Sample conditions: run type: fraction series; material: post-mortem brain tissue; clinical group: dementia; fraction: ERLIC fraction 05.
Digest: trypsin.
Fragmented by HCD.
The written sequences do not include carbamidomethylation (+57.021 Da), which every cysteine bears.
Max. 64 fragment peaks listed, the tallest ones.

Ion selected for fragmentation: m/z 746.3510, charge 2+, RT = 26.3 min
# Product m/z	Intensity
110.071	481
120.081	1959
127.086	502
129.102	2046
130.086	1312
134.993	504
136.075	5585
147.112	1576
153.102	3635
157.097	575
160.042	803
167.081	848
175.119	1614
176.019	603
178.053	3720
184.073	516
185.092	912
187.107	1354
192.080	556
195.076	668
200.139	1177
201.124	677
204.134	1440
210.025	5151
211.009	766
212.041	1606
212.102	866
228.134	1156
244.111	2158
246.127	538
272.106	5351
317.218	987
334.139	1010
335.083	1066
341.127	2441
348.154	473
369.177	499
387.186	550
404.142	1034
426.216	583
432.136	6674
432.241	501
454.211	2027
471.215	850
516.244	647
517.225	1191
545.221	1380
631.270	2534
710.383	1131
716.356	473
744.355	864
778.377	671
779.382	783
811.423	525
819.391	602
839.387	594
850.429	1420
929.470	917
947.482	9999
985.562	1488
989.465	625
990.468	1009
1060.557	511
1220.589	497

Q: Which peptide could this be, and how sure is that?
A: (carb)-PMCIPPSYADLGK
Posterior probability: 0.99

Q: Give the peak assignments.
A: y1-H2O+ 129.102; y1-NH3+ 130.086; immonium Y 136.075; y1+ 147.112; PS-CO internal 157.097; PS-H2O internal 167.081; PS internal 185.092; y2-NH3+ 187.107; y2+ 204.134; a2+ 244.111; b2+ 272.106; y3+ 317.218; PSY internal 348.154; a3+ 404.142; b3+ 432.136; y4+ 432.241; PPSYA internal 516.244; a4+ 517.225; b4+ 545.221; PPSYAD internal 631.270; y8+ 850.429; y9-H2O+ 929.470; y9+ 947.482; y10+ 1060.557; y11+ 1220.589

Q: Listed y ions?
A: y1, y2, y3, y4, y8, y9, y10 and y11.